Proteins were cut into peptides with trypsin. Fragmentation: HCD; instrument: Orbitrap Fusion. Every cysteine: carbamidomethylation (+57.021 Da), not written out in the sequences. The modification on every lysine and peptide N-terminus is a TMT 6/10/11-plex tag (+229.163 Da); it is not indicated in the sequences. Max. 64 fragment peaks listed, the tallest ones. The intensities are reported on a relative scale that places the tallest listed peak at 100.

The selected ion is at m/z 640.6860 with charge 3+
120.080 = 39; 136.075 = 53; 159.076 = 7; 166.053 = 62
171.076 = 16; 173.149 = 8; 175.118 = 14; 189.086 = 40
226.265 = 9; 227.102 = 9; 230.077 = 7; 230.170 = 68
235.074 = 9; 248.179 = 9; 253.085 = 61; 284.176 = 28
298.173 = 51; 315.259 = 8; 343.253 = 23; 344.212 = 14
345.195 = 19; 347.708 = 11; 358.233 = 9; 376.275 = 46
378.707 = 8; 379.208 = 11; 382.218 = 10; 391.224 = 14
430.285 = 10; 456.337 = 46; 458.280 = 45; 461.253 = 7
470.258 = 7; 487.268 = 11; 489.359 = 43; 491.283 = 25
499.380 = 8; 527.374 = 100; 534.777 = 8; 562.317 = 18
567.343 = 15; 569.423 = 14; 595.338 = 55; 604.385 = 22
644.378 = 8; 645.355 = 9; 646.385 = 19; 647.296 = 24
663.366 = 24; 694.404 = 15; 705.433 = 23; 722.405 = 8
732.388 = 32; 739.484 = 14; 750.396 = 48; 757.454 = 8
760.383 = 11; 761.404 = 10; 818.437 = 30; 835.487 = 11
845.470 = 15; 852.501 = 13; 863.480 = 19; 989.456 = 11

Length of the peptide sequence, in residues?
13 residues in total.

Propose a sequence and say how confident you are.
DLHVSTGEFTDLK
Estimated probability: 99%

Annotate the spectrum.
120.080 = immonium F | 230.170 = tag ion | 298.173 = b3²⁺ | 344.212 = y4-H2O²⁺ | 345.195 = b1 | 347.708 = b4²⁺ | 376.275 = y1 | 382.218 = b5-H2O²⁺ | 391.224 = b5²⁺ | 430.285 = a2 | 458.280 = b2 | 461.253 = b7-H2O²⁺ | 470.258 = b7²⁺ | 489.359 = y2 | 534.777 = b8²⁺ | 567.343 = a3 | 595.338 = b3 | 604.385 = y3 | 663.366 = y10²⁺ | 694.404 = b4 | 705.433 = y4 | 852.501 = y5

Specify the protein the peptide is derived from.
Centromere/kinetochore protein zw10 homolog (ZW10, O43264), residues 84 to 96.

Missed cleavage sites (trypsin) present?
None were missed.